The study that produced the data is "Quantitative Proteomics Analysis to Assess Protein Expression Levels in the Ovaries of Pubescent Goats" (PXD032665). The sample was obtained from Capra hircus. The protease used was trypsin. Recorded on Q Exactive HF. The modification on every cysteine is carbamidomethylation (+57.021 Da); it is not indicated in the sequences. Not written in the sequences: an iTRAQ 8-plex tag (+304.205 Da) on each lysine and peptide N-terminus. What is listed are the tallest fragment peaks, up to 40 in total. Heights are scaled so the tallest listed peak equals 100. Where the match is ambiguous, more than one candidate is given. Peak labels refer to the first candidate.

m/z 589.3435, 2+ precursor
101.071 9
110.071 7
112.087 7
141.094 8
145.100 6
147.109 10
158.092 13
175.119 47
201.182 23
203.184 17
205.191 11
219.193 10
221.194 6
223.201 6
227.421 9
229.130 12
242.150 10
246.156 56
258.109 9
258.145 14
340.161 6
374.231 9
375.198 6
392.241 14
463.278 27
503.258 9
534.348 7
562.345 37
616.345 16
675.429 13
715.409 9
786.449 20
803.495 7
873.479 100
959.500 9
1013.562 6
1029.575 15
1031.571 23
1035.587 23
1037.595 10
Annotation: 101.07 -> imm Q | 112.09 -> imm R-NH3 | 158.09 -> y1-NH3 | 175.12 -> y1 | 229.13 -> y2-NH3 | 242.15 -> int LQ | 246.16 -> y2 | 258.11 -> int QE | 375.20 -> y3 | 392.24 -> b1 | 463.28 -> b2 | 503.26 -> y4 | 534.35 -> a3 | 562.35 -> b3 | 616.35 -> y5 | 675.43 -> b4 | 715.41 -> y6 | 786.45 -> y7 | 803.50 -> b5
Likeliest peptide: SAVLQEAR
Match confidence: 0.99
Modifications: only the fixed ones; Monoisotopic mass: 1176.6769 Da; Precursor mass error: -3.8 ppm; Share of listed intensity explained: 50%; Bond coverage: 7 of 7; Measured neutral mass: 1176.672 Da